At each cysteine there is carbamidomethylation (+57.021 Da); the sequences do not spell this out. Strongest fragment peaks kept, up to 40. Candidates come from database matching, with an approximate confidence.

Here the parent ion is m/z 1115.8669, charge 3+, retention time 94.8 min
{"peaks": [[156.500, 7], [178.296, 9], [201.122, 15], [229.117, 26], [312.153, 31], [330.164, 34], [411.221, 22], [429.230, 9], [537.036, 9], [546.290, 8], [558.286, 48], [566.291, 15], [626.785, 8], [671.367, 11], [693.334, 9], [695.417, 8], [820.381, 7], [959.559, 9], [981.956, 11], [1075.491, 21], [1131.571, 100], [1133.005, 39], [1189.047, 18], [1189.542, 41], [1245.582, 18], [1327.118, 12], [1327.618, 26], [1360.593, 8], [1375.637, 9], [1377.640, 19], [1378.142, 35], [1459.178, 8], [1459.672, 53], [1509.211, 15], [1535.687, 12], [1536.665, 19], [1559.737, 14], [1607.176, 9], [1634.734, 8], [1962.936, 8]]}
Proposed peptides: {"VETVYTYLLDGESQLVCEDPPHELPQEGK": "very strong, 99%"}
Chemical formula: C147H225N35O52S
Error: +0.9 ppm
Share of listed intensity explained: 68%
Backbone bonds with an ion: 14 of 28
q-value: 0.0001
Neutral mass: 3344.579 Da
Order taken from the database: V1-E2, L9-E12, S13-L15, E18-D19, P20-E23, P25-K29
Peak labels: 201.122: a2 | 229.117: b2 | 312.153: b3-18 | 330.164: b3 | 411.221: b4-18 | 429.230: b4 | 558.286: y5 | 566.291: y10^2+ | 671.367: y6 | 693.334: b6 | 981.956: y17^2+ | 1131.571: y10 | 1189.047: y21^2+ | 1189.542: y21^2+ M+1 | 1245.582: y22^2+ | 1327.118: y23^2+ | 1327.618: y23^2+ M+1 | 1375.637: y12 | 1377.640: y24^2+ | 1378.142: y24^2+ M+1 | 1459.178: y25^2+ | 1535.687: y13 | 1634.734: y14

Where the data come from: The sample originates from Homo sapiens. Proteins were subjected to digestion with trypsin. Instrument = Orbitrap Fusion Lumos; fragmentation = HCD.